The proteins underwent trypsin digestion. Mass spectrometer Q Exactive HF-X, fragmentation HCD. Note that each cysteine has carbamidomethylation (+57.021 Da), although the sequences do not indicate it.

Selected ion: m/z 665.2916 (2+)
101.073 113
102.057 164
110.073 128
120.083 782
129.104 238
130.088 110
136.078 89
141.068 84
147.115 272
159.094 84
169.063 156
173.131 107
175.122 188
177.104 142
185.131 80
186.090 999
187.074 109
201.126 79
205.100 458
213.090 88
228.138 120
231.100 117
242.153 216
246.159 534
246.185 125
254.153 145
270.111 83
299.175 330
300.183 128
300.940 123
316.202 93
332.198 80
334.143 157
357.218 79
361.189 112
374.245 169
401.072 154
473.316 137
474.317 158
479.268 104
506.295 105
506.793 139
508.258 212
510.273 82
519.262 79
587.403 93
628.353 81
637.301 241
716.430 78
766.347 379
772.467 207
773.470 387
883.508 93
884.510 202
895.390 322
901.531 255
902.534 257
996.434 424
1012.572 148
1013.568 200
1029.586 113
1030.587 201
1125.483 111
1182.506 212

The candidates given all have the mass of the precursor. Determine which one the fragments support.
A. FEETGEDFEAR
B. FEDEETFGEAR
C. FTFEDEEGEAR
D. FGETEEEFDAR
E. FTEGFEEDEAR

Choice D (FGETEEEFDAR). The number of matched b and y ions is 5 for A, 3 for B, 3 for C, 12 for D and 4 for E.

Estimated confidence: firm, 99%
Labelled peaks: imm E (102.06) | imm F (120.08) | y1 (175.12) | a2 (177.10) | b2 (205.10) | y2 (246.16) | b3 (334.14) | y3 (361.19) | y4 (508.26) | y5 (637.30) | y6 (766.35) | y7 (895.39) | y8 (996.43) | y9 (1125.48) | y10 (1182.51)
Probably mixed in: ANLQQGEIVQVK (2+, m/z 663.88): y1 (147.12) | b2 (186.09) | y2 (246.19) | b3 (299.18) | y3 (374.25) | y4 (473.32) | y7 (772.47)